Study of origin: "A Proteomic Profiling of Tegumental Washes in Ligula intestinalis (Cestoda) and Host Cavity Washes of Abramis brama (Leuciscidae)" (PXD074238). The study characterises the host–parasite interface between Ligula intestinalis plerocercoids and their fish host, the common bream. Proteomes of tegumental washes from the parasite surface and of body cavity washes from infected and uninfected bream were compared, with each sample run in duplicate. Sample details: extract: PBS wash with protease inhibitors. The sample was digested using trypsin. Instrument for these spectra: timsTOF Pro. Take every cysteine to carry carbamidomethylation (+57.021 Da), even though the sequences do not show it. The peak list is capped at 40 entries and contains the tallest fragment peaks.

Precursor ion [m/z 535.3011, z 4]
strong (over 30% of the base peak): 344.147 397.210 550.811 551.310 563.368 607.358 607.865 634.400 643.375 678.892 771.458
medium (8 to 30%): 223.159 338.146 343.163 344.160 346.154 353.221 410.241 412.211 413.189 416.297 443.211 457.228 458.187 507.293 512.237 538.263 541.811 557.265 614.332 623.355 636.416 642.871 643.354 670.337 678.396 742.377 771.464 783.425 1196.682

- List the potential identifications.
  IDDLVGGLAALSELHAFKLR
Estimated confidence: secure
Other possibilities: none close

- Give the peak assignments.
  344.147: b3
416.297: y3
443.211: DDLV internal
457.228: b4
507.293: y8^2
541.811: y9-H2O^2
550.811: y9^2
551.310: y9^2 M+1
563.368: y4
607.358: y10^2
607.865: y10^2 M+1
634.400: y5
642.871: y11^2
670.337: b7
678.396: y12^2
771.464: y6
783.425: b8
1196.682: y10-NH3

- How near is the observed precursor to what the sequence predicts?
  m/z calculated: 535.3047. Resulting error: -6.7 ppm.

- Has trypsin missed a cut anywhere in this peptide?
  The missed-cleavage count is 1, with no cut after K18.

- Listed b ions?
  b3, b4, b7 and b8.